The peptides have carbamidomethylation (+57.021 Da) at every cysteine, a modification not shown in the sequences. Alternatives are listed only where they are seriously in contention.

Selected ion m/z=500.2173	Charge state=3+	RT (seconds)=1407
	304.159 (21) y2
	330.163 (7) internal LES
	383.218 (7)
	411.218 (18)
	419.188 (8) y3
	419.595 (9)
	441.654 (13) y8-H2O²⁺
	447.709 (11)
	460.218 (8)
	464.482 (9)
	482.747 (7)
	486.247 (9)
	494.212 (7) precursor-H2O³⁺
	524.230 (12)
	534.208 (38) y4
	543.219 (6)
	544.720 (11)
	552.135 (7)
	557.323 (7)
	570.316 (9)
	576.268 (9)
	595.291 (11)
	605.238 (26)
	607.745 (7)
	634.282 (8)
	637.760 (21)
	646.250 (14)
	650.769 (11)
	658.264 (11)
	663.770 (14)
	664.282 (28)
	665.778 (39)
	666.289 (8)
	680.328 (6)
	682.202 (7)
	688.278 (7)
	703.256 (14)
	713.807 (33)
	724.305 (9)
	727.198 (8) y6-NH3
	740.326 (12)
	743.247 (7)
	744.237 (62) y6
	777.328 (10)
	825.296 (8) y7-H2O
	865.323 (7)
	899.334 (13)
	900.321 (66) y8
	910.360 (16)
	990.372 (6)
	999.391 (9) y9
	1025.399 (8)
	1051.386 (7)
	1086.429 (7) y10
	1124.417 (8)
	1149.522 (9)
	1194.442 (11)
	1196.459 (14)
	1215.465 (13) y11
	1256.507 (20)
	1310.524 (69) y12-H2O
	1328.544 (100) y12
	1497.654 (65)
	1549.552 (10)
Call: AVLESVGVDADDER and an aluminium ion in place of three protons (+23.958 Da), position not fixed by the fragments [0.90]
Protein match: 60S acidic ribosomal protein P2 (PDIGIT_LOCUS2329, A0A9W4U5P8); Location: 25-38

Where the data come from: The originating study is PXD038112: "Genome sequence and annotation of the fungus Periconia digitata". Material from Periconia digitata was analysed. Recorded for this sample: strain: Y3 (CNCM I-4278); material: mycelium. The digest was prepared with trypsin. The instrument was timsTOF Pro.